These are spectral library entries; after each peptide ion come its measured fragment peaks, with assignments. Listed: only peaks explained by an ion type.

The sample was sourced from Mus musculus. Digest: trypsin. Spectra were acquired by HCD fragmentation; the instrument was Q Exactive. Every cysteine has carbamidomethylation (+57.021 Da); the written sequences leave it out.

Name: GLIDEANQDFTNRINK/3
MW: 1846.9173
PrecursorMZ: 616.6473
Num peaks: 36
129.10 25 y1-H2O+
130.09 13 y1-NH3+
143.12 72 a2+
147.11 18 y1+
171.11 26 b2+
186.09 4 internal AN
201.12 13 internal ID-CO
217.08 5 internal DE-CO
229.12 17 internal ID
243.11 4 internal NQ
244.09 4 internal QD
244.13 3 y2-NH3+
245.08 20 internal DE
261.16 15 y2+
284.20 5 b3+
316.11 11 internal DEA
358.16 5 internal IDE
374.24 5 y3+
568.30 6 y9++
625.32 19 y10++
644.38 6 y5+
652.33 5 y11-NH3++
660.84 37 y11++
716.35 14 y12-H2O++
725.36 40 y12++
745.43 10 y6+
773.87 7 y13-H2O++
774.36 16 y13-NH3++
782.87 100 y13++
830.90 8 y14-NH3++
839.42 44 y14++
892.50 19 y7+
1007.53 19 y8+
1118.56 7 y9-NH3+
1135.59 9 y9+
1249.63 6 y10+
Chance of being right: 99%

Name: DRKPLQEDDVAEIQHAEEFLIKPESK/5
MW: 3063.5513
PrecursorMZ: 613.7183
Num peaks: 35
216.14 11 y2-H2O+
227.10 17 internal PE
234.15 80 y2+
272.14 11 b2+
355.20 12 internal KPE
434.24 12 b7++
442.23 14 y4-H2O+
460.24 100 y4+
476.59 13 y12+++
481.29 11 y8++
491.75 15 b8++
549.27 36 b9++
556.97 12 y14+++
588.34 47 y5+
592.30 14 b15+++
598.80 29 b10++
615.98 10 b16+++
634.32 25 b11++
645.85 25 y11++
658.99 18 b17+++
690.33 13 b12-NH3++
698.84 71 b12++
701.42 38 y6+
702.00 73 b18+++
714.38 50 y12++
733.37 11 y19+++
751.03 24 b19+++
769.90 11 y13-NH3++
770.40 15 y13-NH3++ M+1
778.41 10 y13++
819.41 12 b14++
934.99 20 y16++
1052.51 42 b18++
1126.04 42 b19++
1182.59 27 b20++
Chance of being right: 99%